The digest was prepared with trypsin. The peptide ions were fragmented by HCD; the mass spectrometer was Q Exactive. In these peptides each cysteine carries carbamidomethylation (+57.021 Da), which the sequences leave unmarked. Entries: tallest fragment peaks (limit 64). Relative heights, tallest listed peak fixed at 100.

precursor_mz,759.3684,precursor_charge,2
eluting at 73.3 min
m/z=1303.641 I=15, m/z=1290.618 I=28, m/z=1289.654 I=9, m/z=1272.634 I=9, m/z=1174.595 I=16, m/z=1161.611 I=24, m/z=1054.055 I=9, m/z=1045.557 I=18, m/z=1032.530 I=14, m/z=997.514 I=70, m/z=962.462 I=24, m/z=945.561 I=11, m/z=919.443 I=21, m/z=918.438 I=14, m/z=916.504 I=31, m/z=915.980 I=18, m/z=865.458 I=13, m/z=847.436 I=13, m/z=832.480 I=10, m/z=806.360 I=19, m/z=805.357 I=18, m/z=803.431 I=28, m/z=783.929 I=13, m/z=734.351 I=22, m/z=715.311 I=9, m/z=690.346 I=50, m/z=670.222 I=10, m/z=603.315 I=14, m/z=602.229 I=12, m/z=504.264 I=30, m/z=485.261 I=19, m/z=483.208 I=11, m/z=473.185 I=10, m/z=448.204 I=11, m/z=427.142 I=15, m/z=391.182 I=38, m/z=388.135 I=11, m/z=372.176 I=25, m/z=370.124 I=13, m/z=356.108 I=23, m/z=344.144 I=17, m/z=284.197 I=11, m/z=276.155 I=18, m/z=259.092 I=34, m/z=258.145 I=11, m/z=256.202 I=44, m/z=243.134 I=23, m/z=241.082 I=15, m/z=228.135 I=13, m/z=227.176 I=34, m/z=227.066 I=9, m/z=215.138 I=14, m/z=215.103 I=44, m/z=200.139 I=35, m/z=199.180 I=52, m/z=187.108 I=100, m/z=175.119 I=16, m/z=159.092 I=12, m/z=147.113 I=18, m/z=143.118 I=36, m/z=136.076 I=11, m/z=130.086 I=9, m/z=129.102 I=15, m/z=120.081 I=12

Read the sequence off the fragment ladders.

Precursor m/z 759.3684 at 2+ works out to 1516.722 Da neutral mass.

The y ladder begins at 19.018 (water plus a proton) and is read from the C-terminus:
y1 147.113: +128.095 = K
y2 276.155: +129.042 = E
y3 391.182: +115.027 = D
y4 504.264: +113.082 = L/I
y5 690.346: +186.082 = W
y6 803.431: +113.085 = L/I
y7 916.504: +113.073 = L/I
y8 1045.557: +129.053 = E
y9 1174.595: +129.038 = E
y10 1303.641: +129.046 = E
Whole peptide (MH+) minus the last y ion: 214.09 = a gap consistent with D + V

We read the b series from the N-terminus, starting from a proton (1.007):
b2 215.103: +214.096 = a gap consistent with D + V
b3 344.144: +129.041 = E
b4 473.185: +129.041 = E
b5 602.229: +129.044 = E
b6 715.311: +113.082 = L/I

Reading, N- to C-terminus: {214.096}EEELLWLDEK (unresolved stretches are given as masses). Any L could be I.

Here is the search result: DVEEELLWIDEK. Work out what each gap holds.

DV accounts for the 214.096 gap (calc. 214.095).
The peptide's calculated mass is 1516.730 Da.

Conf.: strong, 90%
Marked peaks: a2 (187.108), y5 (690.346), b2 (215.103), y3 (391.182), y7 (916.504), y4 (504.264), y6 (803.431), EEL internal (372.176), EELL internal (485.261), y2 (276.155), y1 (147.113), y8 (1045.557), b3 (344.144), y9 (1174.595), y1-18 (129.102), y10 (1303.641), EEE-18 internal (370.124), immonium W (159.092), b5 (602.229), y2-18 (258.145), EEE internal (388.135), b4 (473.185), b6 (715.311), y1-17 (130.086)